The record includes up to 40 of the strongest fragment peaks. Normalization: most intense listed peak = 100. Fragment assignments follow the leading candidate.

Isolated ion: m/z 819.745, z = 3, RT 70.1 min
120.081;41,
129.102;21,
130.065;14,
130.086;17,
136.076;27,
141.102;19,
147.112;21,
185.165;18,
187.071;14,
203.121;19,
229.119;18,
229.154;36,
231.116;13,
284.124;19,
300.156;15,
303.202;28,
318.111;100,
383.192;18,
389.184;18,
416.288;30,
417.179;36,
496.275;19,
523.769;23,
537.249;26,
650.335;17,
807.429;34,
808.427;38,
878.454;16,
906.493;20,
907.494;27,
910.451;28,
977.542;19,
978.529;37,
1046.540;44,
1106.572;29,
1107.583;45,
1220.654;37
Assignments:
1046.540	y10
910.451	b9
537.249	y5
523.769	y10++
129.102	y1-H2O
147.112	y1
284.124	internal PAD
496.275	b5
383.192	b4
650.335	y6
130.086	y1-NH3
878.454	y8
300.156	internal LDA
Best candidate: DPLGILDADLDSSVPADIISSTDK, very likely
Modified residues: none
Explained intensity: 28%
Cleavages seen: 8 of 23
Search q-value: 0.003
Protein: 2-oxoglutarate dehydrogenase complex component E1 (Ogdh, Q60597)
Position in protein: 148-171
Organism: Mus musculus
Measured neutral mass: 2456.213 Da
Specificity: one end was not made by the enzyme
Residues the ladder does not order: D1-G4, L6-D9, L10-V14, P15-A16, D17-I18, S20-D23

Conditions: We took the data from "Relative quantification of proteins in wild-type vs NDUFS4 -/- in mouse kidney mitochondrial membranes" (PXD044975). The sample derives from Mus musculus. Experimental condition: material: kidney mitochondrial membranes; genotype: wild type; health: healthy; time: age 4-5 weeks. Digest: trypsin. The mass spectrometer used was Q Exactive HF, with HCD as the fragmentation method.